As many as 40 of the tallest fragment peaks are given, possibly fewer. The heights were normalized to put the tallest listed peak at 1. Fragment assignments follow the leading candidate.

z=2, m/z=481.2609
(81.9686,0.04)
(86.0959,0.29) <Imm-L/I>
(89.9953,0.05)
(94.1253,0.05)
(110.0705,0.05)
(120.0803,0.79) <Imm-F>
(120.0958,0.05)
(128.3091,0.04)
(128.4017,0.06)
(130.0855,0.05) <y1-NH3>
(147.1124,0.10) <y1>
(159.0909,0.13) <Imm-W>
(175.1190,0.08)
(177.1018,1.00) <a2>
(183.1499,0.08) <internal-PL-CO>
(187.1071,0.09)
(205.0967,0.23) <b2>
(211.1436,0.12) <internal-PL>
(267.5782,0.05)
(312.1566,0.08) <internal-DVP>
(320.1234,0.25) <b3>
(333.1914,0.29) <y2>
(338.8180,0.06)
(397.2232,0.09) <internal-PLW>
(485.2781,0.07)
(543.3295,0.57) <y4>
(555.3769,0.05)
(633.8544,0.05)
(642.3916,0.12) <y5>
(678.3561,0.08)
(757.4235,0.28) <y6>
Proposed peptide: GFDVPLWK 99%
Calculated monoisotopic mass: 960.5069 Da
Matched intensity: 84%
Bond coverage: 5 of 7
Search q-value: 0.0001
Observed mass: 960.507 Da
Residues whose order the peaks leave open: G1-F2, P5-L6

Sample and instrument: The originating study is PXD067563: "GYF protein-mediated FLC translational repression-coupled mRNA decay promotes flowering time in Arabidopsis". Source species: Arabidopsis thaliana. Conditions of this sample: material: seedlings; time: 1 week old; genotype: wild type; treatment: GFP-Trap pull-down; extract: GFP-Trap immunoprecipitate, on-bead digest. Proteins were cut into peptides with trypsin. How were the spectra acquired? On Orbitrap Eclipse, using HCD.